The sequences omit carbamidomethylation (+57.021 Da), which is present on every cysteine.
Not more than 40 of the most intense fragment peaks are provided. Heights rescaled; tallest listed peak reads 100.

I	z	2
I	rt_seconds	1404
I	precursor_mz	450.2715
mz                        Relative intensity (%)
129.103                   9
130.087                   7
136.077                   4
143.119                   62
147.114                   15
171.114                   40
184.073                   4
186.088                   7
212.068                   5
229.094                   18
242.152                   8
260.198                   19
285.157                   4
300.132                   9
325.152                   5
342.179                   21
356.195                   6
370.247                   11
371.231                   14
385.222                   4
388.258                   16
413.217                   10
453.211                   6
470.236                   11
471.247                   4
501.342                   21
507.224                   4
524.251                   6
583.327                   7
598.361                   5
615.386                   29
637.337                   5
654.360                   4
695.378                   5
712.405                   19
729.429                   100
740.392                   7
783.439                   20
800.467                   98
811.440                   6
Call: VANNLQLK
Estimated confidence: 0.99
PTMs: none
Chemical formula: C39H70N12O12
Mass error: +5.4 ppm
Matched intensity: 88%
Backbone bonds with an ion: 7 of 7
From protein: BLOC-1-related complex subunit 6 (BORCS6, Q96GS4)
Neutral mass: 898.528 Da
Order not shown by the fragments: none
Ion assignments: 147.114 -> y1+ | 260.198 -> y2+ | 388.258 -> y3+ | 501.342 -> y4+ | 615.386 -> y5+ | 729.429 -> y6+ | 800.467 -> y7+ | 171.114 -> b2+ | 285.157 -> b3+ | 129.103 -> y1-H2O+ | 130.087 -> y1-NH3+ | 370.247 -> y3-H2O+ | 371.231 -> y3-NH3+ | 598.361 -> y5-NH3+ | 712.405 -> y6-NH3+ | 783.439 -> y7-NH3+ | 143.119 -> a2+ | 186.088 -> int. AN | 229.094 -> int. NN | 242.152 -> int. LQ | 300.132 -> int. ANN | 342.179 -> int. NNL | 356.195 -> int. NLQ | 413.217 -> int. ANNL | 470.236 -> int. NNLQ

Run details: Sample source (organism): Homo sapiens. The data were collected using HCD fragmentation.